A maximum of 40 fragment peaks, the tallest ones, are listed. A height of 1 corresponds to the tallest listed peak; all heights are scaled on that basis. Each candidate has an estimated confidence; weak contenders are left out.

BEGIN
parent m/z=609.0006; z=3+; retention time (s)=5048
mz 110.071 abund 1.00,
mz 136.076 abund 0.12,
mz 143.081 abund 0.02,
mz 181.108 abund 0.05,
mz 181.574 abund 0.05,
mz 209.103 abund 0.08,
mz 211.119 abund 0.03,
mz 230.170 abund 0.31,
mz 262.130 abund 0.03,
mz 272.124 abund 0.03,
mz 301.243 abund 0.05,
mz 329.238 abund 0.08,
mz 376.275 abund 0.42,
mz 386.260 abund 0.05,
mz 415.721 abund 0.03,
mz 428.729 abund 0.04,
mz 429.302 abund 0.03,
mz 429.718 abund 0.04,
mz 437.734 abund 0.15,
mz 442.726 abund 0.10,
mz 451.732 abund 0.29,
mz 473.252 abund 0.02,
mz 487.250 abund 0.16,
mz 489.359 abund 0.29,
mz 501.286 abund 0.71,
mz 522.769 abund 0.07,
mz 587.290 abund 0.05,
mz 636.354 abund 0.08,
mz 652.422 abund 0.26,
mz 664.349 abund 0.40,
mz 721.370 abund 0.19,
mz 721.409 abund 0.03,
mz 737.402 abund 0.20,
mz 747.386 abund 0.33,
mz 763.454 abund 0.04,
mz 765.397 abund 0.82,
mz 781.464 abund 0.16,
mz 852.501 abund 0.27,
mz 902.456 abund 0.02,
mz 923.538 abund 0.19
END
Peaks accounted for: 376.28: y1; 489.36: y2; 652.42: y3; 781.46: y4; 852.50: y5; 923.54: y6; 329.24: b1; 386.26: b2; 501.29: b3; 664.35: b4; 765.40: b5; 902.46: b6; 451.73: b6 2+; 487.25: b7 2+; 522.77: b8 2+; 587.29: b9 2+; 763.45: y4-H2O; 747.39: b5-H2O; 442.73: b6-H2O 2+; 301.24: a1; 636.35: a4; 737.40: a5; 143.08: AA internal; 181.11: HA-CO internal; 209.10: HA internal; 272.12: AAE internal; 110.07: immonium H; 136.08: immonium Y; 230.17: cleaved tag
Interpretation: [+229.1629]-VGDYTHAAEYLK[+229.1629] (prob. 0.99)
Chemical formula: C78[13C]8H131N17[15N]2O24; Monoisotopic mass: 1823.9823 Da; Share of listed intensity explained: 91%; Bonds covered: 11 of 11; Source protein: mRNA cap guanine-N(7) methyltransferase (Rnmt, Q9D0L8); Order not shown by the fragments: none

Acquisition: Sampled organism(s): Mus musculus. The study asks how loss of the kinases NDR1 and NDR2 in neurons affects brain proteostasis, endocytosis and autophagy. Hippocampi from five neuron-specific Ndr1/2 double knockout mice and five control littermates at postnatal day 20 were TMT 10-plex labelled and analysed for total proteome and phosphoproteome. Only two runs are deposited: one high-pH fraction of the total proteome acquired with two fragmentation methods. Recorded for this sample: strain: C57BL/6J background; material: hippocampus; time: postnatal day 20; extract: total proteome (phospho-enrichment flow-through), high-pH reversed-phase fraction; tmt mix: 5 control and 5 Ndr1/2 double knockout hippocampi; fraction: high-pH fraction 4. enzyme=trypsin. MS instrument: Orbitrap Eclipse | fragmentation: HCD.